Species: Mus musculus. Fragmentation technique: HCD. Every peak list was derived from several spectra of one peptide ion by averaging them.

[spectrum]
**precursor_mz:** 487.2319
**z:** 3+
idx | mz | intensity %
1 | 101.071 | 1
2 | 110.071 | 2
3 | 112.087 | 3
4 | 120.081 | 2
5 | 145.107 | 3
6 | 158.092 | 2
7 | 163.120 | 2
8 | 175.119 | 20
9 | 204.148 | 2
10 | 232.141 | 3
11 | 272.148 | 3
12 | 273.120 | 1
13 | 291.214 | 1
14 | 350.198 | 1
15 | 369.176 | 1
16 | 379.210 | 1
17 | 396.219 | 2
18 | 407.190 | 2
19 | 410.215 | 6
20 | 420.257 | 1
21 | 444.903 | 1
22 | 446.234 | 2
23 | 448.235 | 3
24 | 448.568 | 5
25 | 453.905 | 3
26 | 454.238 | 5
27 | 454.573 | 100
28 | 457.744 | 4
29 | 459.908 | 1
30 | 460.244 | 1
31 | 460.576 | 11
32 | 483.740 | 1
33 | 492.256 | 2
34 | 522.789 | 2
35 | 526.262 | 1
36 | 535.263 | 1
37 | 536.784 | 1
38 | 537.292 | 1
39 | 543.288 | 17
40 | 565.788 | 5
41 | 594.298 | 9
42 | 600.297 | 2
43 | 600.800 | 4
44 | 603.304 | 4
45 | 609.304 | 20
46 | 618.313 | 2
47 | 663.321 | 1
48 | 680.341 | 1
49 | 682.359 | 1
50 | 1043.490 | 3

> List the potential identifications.
[+144.1021]-SFS[+79.9663]SQRPGVDR, probability 95%; alternatively [+144.1021]-SFSS[+79.9663]QRPGVDR, probability 5%

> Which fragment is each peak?
175.119 y1, 446.234 y4, 543.288 y5, 272.148 y5++, 350.198 y6++, 457.744 y8++, 232.141 b1, 379.210 b2, 158.092 y1-NH3, 273.120 y2-NH3, 526.262 y5-NH3, 682.359 y6-NH3, 492.256 y9-H3PO4++, 565.788 y10-H3PO4++, 448.235 b3-H3PO4, 535.263 b4-H3PO4, 663.321 b5-H3PO4, 410.215 b6-H3PO4++, 536.784 b9-H3PO4++, 594.298 b10-H3PO4++, 204.148 a1, 454.573 precursor-H3PO4+++, 369.176 internal-PGVD, 101.071 imm Q, 112.087 imm R-NH3, 120.081 imm F, 145.107 intact tag, 537.292 b9-H3PO4++ M+1

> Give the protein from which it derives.
Protein PRRC2C (Prrc2c, Q3TLH4), residues 1514 to 1524.

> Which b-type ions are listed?
b1 and b2.

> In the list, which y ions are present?
y1, y4, y5, y6 and y8.

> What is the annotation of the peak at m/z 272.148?
The ion y5++ accounts for m/z 272.148: the last 5 residues (PGVDR), charge 2+.